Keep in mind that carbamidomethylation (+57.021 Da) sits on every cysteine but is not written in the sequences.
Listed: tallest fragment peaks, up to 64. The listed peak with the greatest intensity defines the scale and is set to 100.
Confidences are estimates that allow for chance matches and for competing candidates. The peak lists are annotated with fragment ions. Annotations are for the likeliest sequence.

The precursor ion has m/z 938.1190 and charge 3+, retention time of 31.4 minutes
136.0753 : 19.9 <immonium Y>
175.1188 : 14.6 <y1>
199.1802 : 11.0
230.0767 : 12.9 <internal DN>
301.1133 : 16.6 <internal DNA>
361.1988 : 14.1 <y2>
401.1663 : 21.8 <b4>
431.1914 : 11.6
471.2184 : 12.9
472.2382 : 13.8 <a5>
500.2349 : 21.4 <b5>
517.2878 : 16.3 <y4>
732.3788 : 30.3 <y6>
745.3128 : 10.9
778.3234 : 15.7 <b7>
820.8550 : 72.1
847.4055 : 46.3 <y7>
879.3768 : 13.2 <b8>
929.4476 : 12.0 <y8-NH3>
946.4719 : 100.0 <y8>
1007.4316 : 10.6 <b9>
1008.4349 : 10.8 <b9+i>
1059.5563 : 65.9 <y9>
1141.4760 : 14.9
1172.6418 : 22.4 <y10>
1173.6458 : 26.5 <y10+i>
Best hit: SPSEVDYTQYGIDNALIVDNTGVWR
Chance of being right: 0.99
Modified residues: none
Calculated monoisotopic mass: 2811.3352 Da
Share of listed intensity explained: 79%
Bond coverage: 13 of 24
Neutral mass: 2811.335 Da
Order not fixed by the main ion series: S1-E4, D6-Y7, Y10-A15, N20-T21, G22-V23

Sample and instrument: Metaproteomic analysis of biological traces recovered from historical garments to identify proteins from humans, microbes and other organisms. Thirteen textile samples were analysed. Sample conditions: material: biological traces on historical clothing; extract: SDS-PAGE single band, trypsin digest. Protein digestion was performed with trypsin. Spectra were acquired on Orbitrap Astral.